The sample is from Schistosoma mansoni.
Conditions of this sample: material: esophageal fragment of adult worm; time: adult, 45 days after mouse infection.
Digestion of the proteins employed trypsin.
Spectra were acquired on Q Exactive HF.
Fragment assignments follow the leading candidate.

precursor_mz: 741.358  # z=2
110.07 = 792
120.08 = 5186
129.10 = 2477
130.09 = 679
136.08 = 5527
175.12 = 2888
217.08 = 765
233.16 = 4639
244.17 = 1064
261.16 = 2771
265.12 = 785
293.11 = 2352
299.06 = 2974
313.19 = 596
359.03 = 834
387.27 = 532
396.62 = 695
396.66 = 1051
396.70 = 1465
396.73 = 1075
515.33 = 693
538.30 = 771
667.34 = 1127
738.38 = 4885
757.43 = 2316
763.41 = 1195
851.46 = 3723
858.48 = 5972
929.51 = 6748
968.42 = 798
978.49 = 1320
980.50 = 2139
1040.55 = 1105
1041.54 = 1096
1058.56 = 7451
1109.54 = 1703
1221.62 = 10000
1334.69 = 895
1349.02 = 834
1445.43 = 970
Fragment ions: y1 +R = 175.12 | y4 +VTY = 538.30 | y5 +E = 667.34 | y6 +A = 738.38 | y7 +L = 851.46 | y8 +E = 980.50 | y9 +E = 1109.54 | a2 = 129.10 | Y immonium = 136.08
Candidate peptides:
* GVSEEELAEVTYR (prob. 0.99)
Mods: none
Elemental formula: C63H100N16O25
Monoisotopic mass: 1480.7046 Da
Share of listed intensity explained: 27%
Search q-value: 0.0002
Taxon: Schistosoma mansoni
Measured neutral mass: 1480.701 Da
Likely co-fragmented peptide: FLYEATNQQLVR [z=2] - b2 = 261.16 | y3 = 387.27 | y4 = 515.33 | y6 = 757.43 | y7 = 858.48 | y8 = 929.51 | y9 = 1058.56 | y10 = 1221.62